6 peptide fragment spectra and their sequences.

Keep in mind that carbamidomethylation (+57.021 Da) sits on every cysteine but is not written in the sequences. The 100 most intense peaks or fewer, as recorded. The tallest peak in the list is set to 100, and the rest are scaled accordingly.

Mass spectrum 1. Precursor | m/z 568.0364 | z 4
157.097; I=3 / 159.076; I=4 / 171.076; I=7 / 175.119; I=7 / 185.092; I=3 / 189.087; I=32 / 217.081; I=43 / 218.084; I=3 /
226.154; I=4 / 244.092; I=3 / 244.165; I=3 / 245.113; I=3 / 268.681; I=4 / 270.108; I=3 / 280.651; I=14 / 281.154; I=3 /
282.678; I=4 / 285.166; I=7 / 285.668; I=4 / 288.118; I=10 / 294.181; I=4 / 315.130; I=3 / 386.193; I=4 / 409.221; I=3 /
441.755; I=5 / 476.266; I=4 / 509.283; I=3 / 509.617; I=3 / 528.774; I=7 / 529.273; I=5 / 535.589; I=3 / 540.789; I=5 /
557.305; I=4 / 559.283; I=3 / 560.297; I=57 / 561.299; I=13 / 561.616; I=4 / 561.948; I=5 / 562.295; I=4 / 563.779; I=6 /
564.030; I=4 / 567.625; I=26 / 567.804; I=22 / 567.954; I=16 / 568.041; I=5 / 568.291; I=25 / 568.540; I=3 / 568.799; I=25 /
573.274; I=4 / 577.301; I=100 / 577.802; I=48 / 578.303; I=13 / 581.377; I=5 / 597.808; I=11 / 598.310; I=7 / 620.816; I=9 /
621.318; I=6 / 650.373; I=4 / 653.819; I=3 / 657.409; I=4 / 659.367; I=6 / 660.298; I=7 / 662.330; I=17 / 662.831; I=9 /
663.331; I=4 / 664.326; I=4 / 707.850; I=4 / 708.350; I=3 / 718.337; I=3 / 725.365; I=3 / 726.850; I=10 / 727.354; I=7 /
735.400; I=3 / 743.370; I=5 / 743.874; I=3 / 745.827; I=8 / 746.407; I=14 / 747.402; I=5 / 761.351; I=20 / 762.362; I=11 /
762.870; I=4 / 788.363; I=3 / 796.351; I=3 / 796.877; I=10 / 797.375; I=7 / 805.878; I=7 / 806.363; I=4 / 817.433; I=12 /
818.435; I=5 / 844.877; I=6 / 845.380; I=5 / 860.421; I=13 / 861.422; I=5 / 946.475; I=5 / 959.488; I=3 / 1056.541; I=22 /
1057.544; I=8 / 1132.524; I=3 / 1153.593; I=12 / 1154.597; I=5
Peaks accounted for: 175.119 y1, 226.154 b2, 270.108 internal EAS-18, 280.651 y4^2+, 281.154 y4^2+ iso1, 282.678 b5-17^2+, 288.118 internal EAS, 409.221 y7^2+, 476.266 b9^2+, 540.789 b10^2+, 560.297 y4, 561.299 y4 iso1, 562.295 y4 iso2, 563.779 precursor-17^4+, 564.030 precursor-17^4+ iso1, 568.041 precursor^4+, 581.377 b5, 597.808 b11^2+, 598.310 b11^2+ iso1, 653.819 b12-17^2+, 659.367 y5, 662.330 b12^2+, 662.831 b12^2+ iso1, 663.331 b12^2+ iso2, 718.337 b13-17^2+, 726.850 b13^2+, 727.354 b13^2+ iso1, 745.827 y13^2+, 796.351 y14^2+, 796.877 b15-18^2+, 797.375 b15-18^2+ iso1, 805.878 b15^2+, 817.433 y7, 818.435 y7 iso1, 844.877 y15^2+, 845.380 y15^2+ iso1, 946.475 y8
Proposed peptide: PKKVQPTGDENEEASVPCKR
Confidence in the match: 99%
Not ruled out: -

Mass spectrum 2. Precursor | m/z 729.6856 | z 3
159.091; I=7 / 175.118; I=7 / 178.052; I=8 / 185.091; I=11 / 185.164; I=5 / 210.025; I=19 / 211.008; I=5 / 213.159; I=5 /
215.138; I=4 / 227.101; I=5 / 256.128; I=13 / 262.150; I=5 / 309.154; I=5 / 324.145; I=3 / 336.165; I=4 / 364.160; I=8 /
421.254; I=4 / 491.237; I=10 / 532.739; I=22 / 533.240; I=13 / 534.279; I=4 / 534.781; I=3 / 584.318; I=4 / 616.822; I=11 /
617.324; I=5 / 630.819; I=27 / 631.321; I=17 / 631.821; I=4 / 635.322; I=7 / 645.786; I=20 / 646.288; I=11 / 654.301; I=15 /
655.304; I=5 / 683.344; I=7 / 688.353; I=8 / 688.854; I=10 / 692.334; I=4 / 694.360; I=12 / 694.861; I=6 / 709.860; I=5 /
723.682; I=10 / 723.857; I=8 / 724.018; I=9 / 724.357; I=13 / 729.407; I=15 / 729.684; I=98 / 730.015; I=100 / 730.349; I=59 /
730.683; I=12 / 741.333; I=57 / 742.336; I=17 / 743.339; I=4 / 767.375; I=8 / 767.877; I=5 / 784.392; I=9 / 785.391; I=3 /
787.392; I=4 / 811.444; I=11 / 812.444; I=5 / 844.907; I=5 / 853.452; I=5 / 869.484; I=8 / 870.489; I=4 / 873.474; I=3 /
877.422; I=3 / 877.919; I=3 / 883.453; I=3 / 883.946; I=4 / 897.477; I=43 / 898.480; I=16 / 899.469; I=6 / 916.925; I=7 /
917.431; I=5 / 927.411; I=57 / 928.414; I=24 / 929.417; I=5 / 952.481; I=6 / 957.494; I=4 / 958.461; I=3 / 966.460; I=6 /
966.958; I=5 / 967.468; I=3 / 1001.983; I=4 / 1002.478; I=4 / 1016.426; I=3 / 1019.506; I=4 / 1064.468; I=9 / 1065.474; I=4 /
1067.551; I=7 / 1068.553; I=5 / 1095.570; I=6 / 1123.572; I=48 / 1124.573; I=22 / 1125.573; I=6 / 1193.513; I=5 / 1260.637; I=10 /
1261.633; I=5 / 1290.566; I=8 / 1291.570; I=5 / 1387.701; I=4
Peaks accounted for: 159.091 imm W, 175.118 y1, 185.091 b2, 215.138 internal TL, 227.101 internal PE, 256.128 b3, 324.145 internal HW, 364.160 internal PEH, 491.237 y4, 532.739 y8^2+, 533.240 y8^2+ iso1, 630.819 b12^2+, 631.321 b12^2+ iso1, 631.821 b12^2+ iso2, 645.786 y10^2+, 646.288 y10^2+ iso1, 654.301 y5, 655.304 y5 iso1, 683.344 b7, 723.682 precursor-18^3+, 723.857 b13^2+, 724.018 precursor-18^3+ iso1, 724.357 precursor-18^3+ iso2, 729.684 precursor^3+, 730.015 precursor^3+ iso1, 730.349 precursor^3+ iso2, 730.683 precursor^3+ iso3, 741.333 y6, 742.336 y6 iso1, 743.339 y6 iso2, 767.375 b14^2+, 767.877 b14^2+ iso1, 784.392 b8, 785.391 b8 iso1, 869.484 a9, 870.489 a9 iso1, 877.422 b16^2+, 877.919 b16^2+ iso1, 897.477 b9, 898.480 b9 iso1, 899.469 b9 iso2, 916.925 y15^2+, 917.431 y15^2+ iso1, 927.411 y7, 928.414 y7 iso1, 929.417 y7 iso2, 966.460 y16^2+, 966.958 y16^2+ iso1, 967.468 y16^2+ iso2, 1001.983 y17^2+, 1002.478 y17^2+ iso1, 1064.468 y8, 1065.474 y8 iso1, 1095.570 a11, 1123.572 b11, 1124.573 b11 iso1, 1125.573 b11 iso2, 1193.513 y9, 1260.637 b12, 1261.633 b12 iso1, 1290.566 y10, 1291.570 y10 iso1
Proposed peptide: [Acetyl]-AAAVGRDTLPEHWSYGVCR
Confidence in the match: 99%
Not ruled out: -

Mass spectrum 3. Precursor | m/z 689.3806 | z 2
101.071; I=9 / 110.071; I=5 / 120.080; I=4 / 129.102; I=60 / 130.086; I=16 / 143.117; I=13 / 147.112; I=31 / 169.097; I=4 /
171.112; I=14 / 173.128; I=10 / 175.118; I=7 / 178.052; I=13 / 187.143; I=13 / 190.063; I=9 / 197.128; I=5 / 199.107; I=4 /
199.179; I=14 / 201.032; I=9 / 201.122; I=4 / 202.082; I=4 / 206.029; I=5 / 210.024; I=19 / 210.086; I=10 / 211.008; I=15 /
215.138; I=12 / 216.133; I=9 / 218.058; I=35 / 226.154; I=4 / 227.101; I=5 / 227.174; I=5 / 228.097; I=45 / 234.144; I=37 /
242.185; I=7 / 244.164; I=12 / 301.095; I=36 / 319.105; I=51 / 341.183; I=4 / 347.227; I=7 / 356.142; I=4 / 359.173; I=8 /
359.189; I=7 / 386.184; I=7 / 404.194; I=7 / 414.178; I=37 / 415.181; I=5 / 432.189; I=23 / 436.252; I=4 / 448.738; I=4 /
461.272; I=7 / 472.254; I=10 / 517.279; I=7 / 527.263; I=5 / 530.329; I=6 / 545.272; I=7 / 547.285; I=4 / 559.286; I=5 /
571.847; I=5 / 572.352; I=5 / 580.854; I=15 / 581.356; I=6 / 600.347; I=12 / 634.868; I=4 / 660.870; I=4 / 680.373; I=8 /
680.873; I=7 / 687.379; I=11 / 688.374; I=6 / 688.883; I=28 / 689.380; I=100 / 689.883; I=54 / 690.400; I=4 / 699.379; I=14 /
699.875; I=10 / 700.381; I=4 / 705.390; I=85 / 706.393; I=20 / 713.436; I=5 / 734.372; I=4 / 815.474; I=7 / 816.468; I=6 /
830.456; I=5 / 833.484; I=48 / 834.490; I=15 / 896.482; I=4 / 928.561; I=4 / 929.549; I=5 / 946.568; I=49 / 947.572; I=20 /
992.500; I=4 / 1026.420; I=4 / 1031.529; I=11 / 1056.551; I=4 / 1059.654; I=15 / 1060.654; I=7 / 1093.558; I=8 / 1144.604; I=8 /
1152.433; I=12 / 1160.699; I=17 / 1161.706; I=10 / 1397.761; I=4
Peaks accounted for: 120.080 imm F, 129.102 y1-18, 130.086 y1-17, 147.112 y1, 173.128 internal LS-28, 187.143 internal TI-28, 190.063 a2, 197.128 internal TI-18, 199.179 internal II-28, 201.122 internal LS, 215.138 internal TI, 216.133 y2-18, 218.058 b2, 226.154 internal KP, 227.174 internal II, 234.144 y2, 242.185 internal IK, 301.095 b3-18, 319.105 b3, 347.227 y3, 359.173 internal PFN, 404.194 a4, 414.178 b4-18, 415.181 b4-18 iso1, 432.189 b4, 461.272 y4, 472.254 internal PFNL, 517.279 a5, 527.263 b5-18, 530.329 y9^2+, 545.272 b5, 559.286 internal PFNLS, 571.847 y10-18^2+, 572.352 y10-18^2+ iso1, 580.854 y10^2+, 581.356 y10^2+ iso1, 660.870 y11^2+, 680.373 precursor-18^2+, 680.873 precursor-18^2+ iso1, 687.379 y6-18, 688.374 y6-18 iso1, 689.380 precursor^2+, 689.883 precursor^2+ iso1, 705.390 y6, 706.393 y6 iso1, 815.474 y7-18, 816.468 y7-18 iso1, 833.484 y7, 834.490 y7 iso1, 928.561 y8-18, 929.549 y8-17, 946.568 y8, 947.572 y8 iso1, 1031.529 b9, 1059.654 y9, 1060.654 y9 iso1, 1144.604 b10, 1160.699 y10, 1161.706 y10 iso1
Proposed peptide: GCTIIKPFNLSK
Confidence in the match: 99%
Not ruled out: -

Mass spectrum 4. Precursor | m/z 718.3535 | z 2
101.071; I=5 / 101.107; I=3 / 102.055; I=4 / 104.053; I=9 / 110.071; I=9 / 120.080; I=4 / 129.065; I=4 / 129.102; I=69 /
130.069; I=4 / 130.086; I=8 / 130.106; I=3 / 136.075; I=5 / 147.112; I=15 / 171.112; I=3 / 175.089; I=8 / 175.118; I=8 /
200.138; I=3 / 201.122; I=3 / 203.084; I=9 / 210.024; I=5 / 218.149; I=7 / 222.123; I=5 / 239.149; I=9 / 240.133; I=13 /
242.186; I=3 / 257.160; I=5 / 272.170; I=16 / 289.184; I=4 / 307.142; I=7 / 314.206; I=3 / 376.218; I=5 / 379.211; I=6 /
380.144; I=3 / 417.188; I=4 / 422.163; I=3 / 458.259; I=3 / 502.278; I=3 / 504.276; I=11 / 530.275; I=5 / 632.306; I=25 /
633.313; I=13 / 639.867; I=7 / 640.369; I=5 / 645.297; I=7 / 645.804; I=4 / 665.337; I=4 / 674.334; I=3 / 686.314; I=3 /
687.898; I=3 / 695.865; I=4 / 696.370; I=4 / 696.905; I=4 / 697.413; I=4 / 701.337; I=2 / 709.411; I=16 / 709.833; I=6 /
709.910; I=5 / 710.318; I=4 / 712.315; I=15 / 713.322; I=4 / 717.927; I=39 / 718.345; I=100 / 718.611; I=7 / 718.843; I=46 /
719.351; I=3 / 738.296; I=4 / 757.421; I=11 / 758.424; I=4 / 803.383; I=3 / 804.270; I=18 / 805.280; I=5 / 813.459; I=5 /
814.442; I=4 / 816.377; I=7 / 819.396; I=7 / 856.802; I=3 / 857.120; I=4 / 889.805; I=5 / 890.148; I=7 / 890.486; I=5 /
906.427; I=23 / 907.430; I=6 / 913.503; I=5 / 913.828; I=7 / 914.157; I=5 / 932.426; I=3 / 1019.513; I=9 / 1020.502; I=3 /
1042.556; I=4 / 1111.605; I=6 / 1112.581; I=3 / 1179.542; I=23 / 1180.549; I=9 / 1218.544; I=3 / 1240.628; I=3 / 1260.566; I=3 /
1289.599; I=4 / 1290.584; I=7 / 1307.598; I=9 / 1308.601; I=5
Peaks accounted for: 101.071 imm Q, 101.107 a1, 102.055 imm E, 129.102 y1-18, 130.086 y1-17, 130.106 y1-18 iso1, 147.112 y1, 200.138 y2-18, 201.122 y2-17, 218.149 y2, 239.149 b2-18, 240.133 b2-17, 257.160 b2, 289.184 y3, 376.218 y4, 417.188 b3, 502.278 a4, 504.276 y6, 530.275 b4, 645.297 b12^2+, 645.804 b12^2+ iso1, 709.833 precursor-17^2+, 718.345 precursor^2+, 718.843 precursor^2+ iso1, 719.351 precursor^2+ iso2, 803.383 b6, 819.396 y8, 906.427 y9, 907.430 y9 iso1, 932.426 b7, 1019.513 y10, 1020.502 y10 iso1, 1179.542 y11, 1180.549 y11 iso1, 1218.544 b11, 1289.599 b12, 1290.584 y12-17, 1307.598 y12, 1308.601 y12 iso1
Proposed peptide: KQCISWEGASAAK
Confidence in the match: 99%
Not ruled out: -

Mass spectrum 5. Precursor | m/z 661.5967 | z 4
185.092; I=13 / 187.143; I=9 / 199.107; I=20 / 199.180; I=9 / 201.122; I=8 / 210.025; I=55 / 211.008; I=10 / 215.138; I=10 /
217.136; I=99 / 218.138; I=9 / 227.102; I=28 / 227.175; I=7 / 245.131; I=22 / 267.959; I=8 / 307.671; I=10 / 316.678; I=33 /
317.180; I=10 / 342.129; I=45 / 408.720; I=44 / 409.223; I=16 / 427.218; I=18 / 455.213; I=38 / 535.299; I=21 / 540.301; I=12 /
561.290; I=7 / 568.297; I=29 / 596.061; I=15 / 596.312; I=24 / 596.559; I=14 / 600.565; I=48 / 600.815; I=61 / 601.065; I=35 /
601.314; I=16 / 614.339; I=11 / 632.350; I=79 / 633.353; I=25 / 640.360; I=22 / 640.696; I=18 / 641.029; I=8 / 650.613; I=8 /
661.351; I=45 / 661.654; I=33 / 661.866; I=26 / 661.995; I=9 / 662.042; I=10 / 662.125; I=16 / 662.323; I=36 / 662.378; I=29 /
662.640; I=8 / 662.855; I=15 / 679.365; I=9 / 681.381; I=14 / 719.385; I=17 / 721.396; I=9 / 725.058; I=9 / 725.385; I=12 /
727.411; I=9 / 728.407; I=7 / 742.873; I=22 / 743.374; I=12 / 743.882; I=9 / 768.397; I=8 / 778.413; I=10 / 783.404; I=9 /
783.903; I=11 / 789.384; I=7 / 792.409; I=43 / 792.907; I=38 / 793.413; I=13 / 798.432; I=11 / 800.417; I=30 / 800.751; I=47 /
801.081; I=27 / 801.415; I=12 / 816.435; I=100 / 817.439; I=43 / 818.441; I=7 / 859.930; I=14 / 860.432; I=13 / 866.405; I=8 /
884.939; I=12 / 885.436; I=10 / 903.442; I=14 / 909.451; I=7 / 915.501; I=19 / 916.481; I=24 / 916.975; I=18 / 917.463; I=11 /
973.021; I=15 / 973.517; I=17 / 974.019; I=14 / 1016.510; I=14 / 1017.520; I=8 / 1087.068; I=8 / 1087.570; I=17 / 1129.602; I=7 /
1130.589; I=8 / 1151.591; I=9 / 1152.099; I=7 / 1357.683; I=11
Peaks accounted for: 217.136 a2, 218.138 a2 iso1, 245.131 b2, 316.678 y6^2+, 317.180 y6^2+ iso1, 342.129 internal PED, 408.720 y8^2+, 409.223 y8^2+ iso1, 455.213 internal PEDI, 535.299 y5, 568.297 internal PEDII, 600.565 y22^4+, 600.815 y22^4+ iso1, 601.065 y22^4+ iso2, 601.314 y22^4+ iso3, 632.350 y6, 633.353 y6 iso1, 681.381 internal PEDIII, 719.385 y7, 725.058 y20^3+, 725.385 y20^3+ iso1, 798.432 y8-18, 800.417 y22^3+, 800.751 y22^3+ iso1, 801.081 y22^3+ iso2, 801.415 y22^3+ iso3, 816.435 y8, 817.439 y8 iso1, 818.441 y8 iso2, 859.930 y16^2+, 860.432 y16^2+ iso1, 915.501 y9, 916.481 y17^2+, 916.975 y17^2+ iso1, 917.463 y17^2+ iso2, 973.021 y18^2+, 973.517 y18^2+ iso1, 974.019 y18^2+ iso2, 1087.068 y20^2+, 1087.570 y20^2+ iso1, 1151.591 y21^2+, 1152.099 y21^2+ iso1
Proposed peptide: IMPEDIIINCSKDAKVPSPPPGHK
Confidence in the match: 99%
Not ruled out: -

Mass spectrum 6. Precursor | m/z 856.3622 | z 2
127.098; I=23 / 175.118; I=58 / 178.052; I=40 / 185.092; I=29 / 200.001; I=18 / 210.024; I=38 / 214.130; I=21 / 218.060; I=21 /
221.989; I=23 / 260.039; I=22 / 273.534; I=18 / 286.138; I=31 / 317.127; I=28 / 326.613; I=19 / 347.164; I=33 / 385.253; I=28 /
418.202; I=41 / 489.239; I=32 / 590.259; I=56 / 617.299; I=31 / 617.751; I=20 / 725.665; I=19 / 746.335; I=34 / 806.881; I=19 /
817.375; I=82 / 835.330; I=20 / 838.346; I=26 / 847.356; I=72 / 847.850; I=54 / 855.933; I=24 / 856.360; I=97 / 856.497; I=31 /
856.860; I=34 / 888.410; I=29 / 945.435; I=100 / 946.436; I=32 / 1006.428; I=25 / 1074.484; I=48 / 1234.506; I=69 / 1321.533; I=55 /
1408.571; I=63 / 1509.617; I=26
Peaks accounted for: 175.118 y1, 185.092 b2-18, 286.138 b3-18, 347.164 y3, 418.202 y4, 489.239 y5, 617.299 y6, 617.751 y12^2+, 746.335 y7, 817.375 y8, 847.356 precursor-18^2+, 847.850 precursor-18^2+ iso1, 856.360 precursor^2+, 856.860 precursor^2+ iso1, 888.410 y9, 945.435 y10, 946.436 y10 iso1, 1074.484 y11, 1234.506 y12, 1321.533 y13, 1408.571 y14, 1509.617 y15
Proposed peptide: TTTSSCEGAAEQAAGDR
Confidence in the match: 99%
Not ruled out: -

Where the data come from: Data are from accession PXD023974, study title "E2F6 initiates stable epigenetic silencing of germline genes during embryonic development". The sample was obtained from Mus musculus. The spectra were recorded on Q Exactive Plus.